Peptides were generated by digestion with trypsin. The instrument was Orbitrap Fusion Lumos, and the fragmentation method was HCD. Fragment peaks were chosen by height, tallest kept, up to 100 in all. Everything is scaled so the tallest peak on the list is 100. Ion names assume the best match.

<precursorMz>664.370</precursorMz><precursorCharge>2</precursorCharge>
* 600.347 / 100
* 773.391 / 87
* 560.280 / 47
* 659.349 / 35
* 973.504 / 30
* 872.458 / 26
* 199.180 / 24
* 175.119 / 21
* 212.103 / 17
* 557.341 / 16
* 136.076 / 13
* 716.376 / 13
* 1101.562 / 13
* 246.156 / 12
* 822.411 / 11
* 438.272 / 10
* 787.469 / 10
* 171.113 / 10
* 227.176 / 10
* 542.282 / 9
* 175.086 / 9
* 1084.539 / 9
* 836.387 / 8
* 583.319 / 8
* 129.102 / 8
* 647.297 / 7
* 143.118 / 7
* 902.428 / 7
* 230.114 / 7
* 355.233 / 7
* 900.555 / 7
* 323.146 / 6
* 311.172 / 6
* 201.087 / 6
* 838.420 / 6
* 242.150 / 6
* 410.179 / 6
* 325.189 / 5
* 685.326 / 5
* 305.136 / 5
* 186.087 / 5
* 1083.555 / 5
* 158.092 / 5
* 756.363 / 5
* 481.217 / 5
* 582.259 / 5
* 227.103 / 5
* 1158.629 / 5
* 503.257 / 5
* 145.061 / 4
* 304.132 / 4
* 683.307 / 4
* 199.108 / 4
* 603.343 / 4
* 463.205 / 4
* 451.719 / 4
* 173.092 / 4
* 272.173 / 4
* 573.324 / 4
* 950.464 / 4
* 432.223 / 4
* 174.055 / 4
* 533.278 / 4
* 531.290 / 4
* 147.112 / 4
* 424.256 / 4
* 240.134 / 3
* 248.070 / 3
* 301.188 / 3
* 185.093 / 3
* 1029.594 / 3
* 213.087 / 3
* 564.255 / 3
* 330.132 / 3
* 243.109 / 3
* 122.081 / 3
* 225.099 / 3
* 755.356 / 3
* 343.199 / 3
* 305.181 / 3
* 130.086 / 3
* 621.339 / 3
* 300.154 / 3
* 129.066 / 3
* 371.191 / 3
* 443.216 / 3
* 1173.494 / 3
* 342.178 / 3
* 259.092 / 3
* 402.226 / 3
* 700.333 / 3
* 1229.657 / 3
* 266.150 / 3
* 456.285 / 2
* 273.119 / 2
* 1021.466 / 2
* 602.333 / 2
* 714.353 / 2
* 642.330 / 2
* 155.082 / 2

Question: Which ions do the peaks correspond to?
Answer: y1-17 = 158.092 | y1 = 175.119 | internal-GGA = 186.087 | a2 = 199.180 | b2 = 227.176 | internal-GGGA = 243.109 | internal-IQT-18 = 325.189 | internal-IQT = 343.199 | b3 = 355.233 | y3 = 432.223 | b4-18 = 438.272 | b4 = 456.285 | y4 = 531.290 | y11-18(2+) = 542.282 | y5 = 602.333 | y6-17 = 642.330 | y6 = 659.349 | y7 = 716.376 | y8-17 = 756.363 | y8 = 773.391 | y9 = 872.458 | y10 = 973.504 | y11-18 = 1083.555 | y11-17 = 1084.539 | y11 = 1101.562

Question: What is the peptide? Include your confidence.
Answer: IIQTVGGGAVQER - near certain, 99%

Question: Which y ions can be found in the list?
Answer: y1, y3, y4, y5, y6, y7, y8, y9, y10 and y11.

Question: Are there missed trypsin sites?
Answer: No.

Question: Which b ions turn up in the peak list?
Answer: b2, b3 and b4.

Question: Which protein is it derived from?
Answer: Ral GTPase-activating protein subunit alpha-2 (RALGAPA2, Q2PPJ7), residues 333 to 345.